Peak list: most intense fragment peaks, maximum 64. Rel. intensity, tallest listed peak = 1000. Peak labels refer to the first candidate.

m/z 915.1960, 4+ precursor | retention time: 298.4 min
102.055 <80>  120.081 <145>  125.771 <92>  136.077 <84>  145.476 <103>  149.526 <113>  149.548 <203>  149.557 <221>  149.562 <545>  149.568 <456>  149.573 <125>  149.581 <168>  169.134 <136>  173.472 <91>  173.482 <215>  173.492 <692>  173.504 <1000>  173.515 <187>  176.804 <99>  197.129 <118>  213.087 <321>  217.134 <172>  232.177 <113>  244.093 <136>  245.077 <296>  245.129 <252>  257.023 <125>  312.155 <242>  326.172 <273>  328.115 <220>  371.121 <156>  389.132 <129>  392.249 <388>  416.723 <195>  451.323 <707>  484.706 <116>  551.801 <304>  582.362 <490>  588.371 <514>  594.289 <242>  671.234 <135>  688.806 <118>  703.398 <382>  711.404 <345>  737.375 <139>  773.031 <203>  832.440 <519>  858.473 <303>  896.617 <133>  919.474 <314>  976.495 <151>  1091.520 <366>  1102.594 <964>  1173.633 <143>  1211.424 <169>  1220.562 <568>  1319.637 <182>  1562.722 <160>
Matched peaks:
y1 +K(tmtpro): 451.323
y2 +M: 582.362
y3 +E: 711.404
y4 +F: 858.473
y6 +PF: 1102.594
y6++: 551.801
y7 +A: 1173.633
b1 +(tmtpro)-S: 392.249
b3 +PV: 588.371
b4 +D: 703.398
b5 +E: 832.440
b6 +S: 919.474
b7 +G: 976.495
b8 +D: 1091.520
b9 +E: 1220.562
b10 +V: 1319.637
b12 +QD: 1562.722
internal-PV-CO: 169.134
internal-PV: 197.129
internal-DP: 213.087
internal-PF-CO: 217.134
internal-QD: 244.093
internal-DE: 245.077
internal-PF: 245.129
internal-PVD: 312.155
internal-PVE: 326.172
internal-DPD: 328.115
internal-DESG: 389.132
Imm-E: 102.055
Imm-F: 120.081
Matches:
  (tmtpro)-SPVDESGDEVQDPDVPVENATAPFFEMK(tmtpro) [90%]
Modified residues: a TMTpro tag on the N-terminus and a TMTpro tag on K28; Calculated mass: 3656.7689 Da; Precursor mass error: -3.8 ppm

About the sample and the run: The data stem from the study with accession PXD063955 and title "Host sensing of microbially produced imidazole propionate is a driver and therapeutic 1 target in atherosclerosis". The biological material was derived from Mus musculus. Proteins were subjected to digestion with trypsin. Spectra were acquired by HCD fragmentation; the instrument was Orbitrap Fusion.